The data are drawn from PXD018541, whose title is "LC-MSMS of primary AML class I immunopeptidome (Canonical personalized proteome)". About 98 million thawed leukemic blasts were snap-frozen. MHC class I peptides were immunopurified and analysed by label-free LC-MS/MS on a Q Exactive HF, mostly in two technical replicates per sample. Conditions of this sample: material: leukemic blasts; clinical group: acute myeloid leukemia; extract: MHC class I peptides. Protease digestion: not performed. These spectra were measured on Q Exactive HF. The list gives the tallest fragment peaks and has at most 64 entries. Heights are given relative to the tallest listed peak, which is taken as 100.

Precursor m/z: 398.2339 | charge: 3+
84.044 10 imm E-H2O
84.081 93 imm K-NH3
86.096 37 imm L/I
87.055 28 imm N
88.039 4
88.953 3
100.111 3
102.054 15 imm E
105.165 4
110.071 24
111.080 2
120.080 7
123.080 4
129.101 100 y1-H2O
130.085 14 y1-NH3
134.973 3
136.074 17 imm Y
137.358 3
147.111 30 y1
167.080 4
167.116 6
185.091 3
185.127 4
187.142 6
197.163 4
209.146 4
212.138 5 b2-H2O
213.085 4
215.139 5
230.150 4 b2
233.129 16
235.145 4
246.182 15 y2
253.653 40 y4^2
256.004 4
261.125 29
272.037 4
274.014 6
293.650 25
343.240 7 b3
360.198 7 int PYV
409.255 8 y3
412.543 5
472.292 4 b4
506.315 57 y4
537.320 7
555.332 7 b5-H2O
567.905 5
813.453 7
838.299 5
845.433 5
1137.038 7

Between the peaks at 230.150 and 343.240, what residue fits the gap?
The gap equals 113.090 and corresponds to leucine or isoleucine (L/I), which has a residue mass of 113.084.

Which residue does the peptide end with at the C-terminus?
It is lysine (K).

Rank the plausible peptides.
KTLETNPYVK
Confidence in the match: very strong, 99%
Other possibilities: none close

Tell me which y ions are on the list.
y1, y2, y3 and y4.

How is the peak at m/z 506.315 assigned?
The annotation at m/z 506.315 is y4, which stands for the last 4 residues (PYVK), charge 1+.

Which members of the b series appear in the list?
b2, b3 and b4.